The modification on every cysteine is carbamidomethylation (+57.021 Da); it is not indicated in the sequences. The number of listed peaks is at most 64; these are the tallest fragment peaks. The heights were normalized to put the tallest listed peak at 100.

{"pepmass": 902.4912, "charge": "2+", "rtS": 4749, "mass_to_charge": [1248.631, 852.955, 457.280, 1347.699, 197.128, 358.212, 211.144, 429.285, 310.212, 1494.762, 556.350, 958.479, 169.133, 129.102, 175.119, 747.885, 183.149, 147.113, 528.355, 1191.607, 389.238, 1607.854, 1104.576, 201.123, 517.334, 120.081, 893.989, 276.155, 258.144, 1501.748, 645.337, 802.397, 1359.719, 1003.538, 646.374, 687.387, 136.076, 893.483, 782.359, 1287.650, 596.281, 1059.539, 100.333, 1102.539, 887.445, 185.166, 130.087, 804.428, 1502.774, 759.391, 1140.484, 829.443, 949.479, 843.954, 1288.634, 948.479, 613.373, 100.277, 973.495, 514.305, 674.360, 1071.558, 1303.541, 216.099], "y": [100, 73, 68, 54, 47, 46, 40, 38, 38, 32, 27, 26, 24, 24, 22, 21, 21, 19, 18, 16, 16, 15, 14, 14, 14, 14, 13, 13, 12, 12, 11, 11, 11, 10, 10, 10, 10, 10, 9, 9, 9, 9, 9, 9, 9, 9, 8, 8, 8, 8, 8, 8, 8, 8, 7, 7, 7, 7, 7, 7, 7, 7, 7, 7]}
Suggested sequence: VPLFVGSTEEVEKLEK
Match confidence: 99%
Modified residues: none
Molecular formula: C82H134N18O27
Precursor error: +0.7 ppm
Share of listed intensity explained: 78%
Protein match: fructose-bisphosphatase (AXG93_2015s1180, A0A176W444)
Position in protein: 412-427
Residues whose order the peaks leave open: none
Ion assignments: 120.081: Imm-F, 129.102: y1-H2O, 130.087: y1-NH3, 147.113: y1, 169.133: a2, 183.149: int. PL-CO, 197.128: b2, 211.144: int. PL, 258.144: y2-H2O, 276.155: y2, 310.212: b3, 358.212: int. PLF, 389.238: y3, 429.285: a4, 457.280: b4, 514.305: int. PLFVG, 517.334: y4, 528.355: a5, 556.350: b5, 613.373: b6, 646.374: y5, 674.360: y12^2+, 747.885: y13^2+, 804.428: y14^2+, 829.443: b15^2+, 843.954: y15-H2O^2+, 852.955: y15^2+, 893.483: prec-H2O^2+, 893.989: prec-H2O^2+ iso1, 1003.538: y8, 1059.539: b10, 1104.576: y9, 1191.607: y10, 1248.631: y11, 1287.650: b12, 1347.699: y12, 1494.762: y13, 1607.854: y14

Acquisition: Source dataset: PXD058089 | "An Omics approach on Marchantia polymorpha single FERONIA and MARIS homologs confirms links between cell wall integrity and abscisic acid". Taxonomy: Marchantia polymorpha. Sample details: run type: fraction series; material: thallus with rhizoids; pooled conditions: Tak-1, Tak-2, Mpfer-1, Mpmri-1; extract: strong cation exchange fractionation; fraction: SCX fraction 7. Peptides were produced with trypsin as the protease. MS instrument: Q Exactive Plus | fragmentation: HCD.